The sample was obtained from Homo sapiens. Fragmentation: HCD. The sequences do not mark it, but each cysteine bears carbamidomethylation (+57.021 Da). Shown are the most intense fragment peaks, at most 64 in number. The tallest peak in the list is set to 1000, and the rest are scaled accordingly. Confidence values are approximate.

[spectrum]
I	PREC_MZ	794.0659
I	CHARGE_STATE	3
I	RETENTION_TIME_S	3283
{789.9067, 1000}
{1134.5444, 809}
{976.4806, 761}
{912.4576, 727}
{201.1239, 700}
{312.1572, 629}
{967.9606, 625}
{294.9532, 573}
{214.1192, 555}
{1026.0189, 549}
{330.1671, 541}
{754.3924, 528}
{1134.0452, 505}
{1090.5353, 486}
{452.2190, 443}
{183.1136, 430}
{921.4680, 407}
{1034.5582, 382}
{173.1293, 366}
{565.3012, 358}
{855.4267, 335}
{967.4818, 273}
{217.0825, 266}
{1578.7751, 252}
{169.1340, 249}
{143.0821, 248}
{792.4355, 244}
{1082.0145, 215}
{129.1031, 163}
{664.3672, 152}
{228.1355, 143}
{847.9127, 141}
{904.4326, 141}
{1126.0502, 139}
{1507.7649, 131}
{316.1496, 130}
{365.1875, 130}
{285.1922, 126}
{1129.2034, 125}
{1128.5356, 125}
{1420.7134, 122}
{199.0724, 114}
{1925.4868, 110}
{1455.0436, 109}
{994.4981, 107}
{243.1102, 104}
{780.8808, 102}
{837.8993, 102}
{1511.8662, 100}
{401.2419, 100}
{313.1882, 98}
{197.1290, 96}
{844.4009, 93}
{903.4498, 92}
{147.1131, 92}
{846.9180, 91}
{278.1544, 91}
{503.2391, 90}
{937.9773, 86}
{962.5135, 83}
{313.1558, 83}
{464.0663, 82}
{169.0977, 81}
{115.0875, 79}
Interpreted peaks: y1-H2O (129.1031), y1 (147.1131), a2 (173.1293), b2-H2O (183.1136), internal-SE-H2O (199.0724), b2 (201.1239), internal-SE (217.0825), internal-VQ (228.1355), internal-QN (243.1102), y2 (278.1544), b3-H2O (312.1572), internal-SEV (316.1496), b3 (330.1671), y3 (365.1875), y4 (452.2190), y5 (565.3012), y6 (664.3672), y13 2+ (754.3924), y14 2+ (789.9067), y7 (792.4355), y15-NH3 2+ (846.9180), y15 2+ (855.4267), y8-H2O (903.4498), y8-NH3 (904.4326), y16 2+ (912.4576), y8 (921.4680), y17-H2O 2+ (967.4818), y17-NH3 2+ (967.9606), y17 2+ (976.4806), y18 2+ (1026.0189), y9 (1034.5582), y19-NH3 2+ (1082.0145), y19 2+ (1090.5353), y20 2+ (1134.0452), y20 2+ 13C (1134.5444), y12 (1420.7134), y13 (1507.7649)
Proposed sequence: LSEVQNMASEEKLEQVLSSMK [99%]
Molecular formula: C99H170N26O37S2
Mass error: +4.1 ppm
Matched intensity: 76%
Protein: Isocitrate dehydrogenase [NAD] subunit beta, mitochondrial (IDH3B, O43837)